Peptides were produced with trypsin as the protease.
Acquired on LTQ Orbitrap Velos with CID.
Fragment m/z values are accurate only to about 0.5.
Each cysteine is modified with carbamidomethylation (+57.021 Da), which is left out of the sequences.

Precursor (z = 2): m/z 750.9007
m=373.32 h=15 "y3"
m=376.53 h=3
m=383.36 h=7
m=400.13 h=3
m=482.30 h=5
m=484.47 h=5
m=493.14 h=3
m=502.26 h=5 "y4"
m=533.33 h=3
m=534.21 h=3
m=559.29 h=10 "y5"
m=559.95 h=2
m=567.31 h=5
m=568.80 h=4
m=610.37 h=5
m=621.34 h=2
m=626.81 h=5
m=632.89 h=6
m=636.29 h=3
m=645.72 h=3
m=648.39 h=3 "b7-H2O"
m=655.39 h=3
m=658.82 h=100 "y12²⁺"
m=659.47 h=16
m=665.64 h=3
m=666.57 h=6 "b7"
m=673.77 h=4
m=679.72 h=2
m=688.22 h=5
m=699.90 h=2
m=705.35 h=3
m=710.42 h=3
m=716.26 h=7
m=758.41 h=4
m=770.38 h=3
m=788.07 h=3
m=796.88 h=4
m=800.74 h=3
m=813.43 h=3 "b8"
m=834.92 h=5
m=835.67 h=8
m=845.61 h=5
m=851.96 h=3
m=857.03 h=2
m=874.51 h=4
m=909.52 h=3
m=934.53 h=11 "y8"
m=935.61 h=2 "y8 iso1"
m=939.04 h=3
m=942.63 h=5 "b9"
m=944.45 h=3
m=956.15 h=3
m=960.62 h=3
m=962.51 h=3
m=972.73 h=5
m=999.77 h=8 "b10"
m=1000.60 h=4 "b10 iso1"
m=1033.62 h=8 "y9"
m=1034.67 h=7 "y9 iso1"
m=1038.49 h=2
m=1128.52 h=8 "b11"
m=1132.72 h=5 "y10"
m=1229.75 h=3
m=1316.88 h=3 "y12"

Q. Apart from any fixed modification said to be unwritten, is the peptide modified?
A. No, there is none to report.

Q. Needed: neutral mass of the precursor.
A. Multiplying (m/z − 1.00728) by 2 gives a neutral mass of 1499.787 Da.

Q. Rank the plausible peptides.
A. AIPSVVVFEGEPEK [confident]

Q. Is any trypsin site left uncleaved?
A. Missed cleavages: none.

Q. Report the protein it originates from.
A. Peroxiredoxin-5 (PRDX5, A0A8D0VPF4), residues 17 to 30 (not unique: other genes encoding it, 1).

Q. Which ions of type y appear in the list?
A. y3, y4, y5, y8, y9, y10 and y12.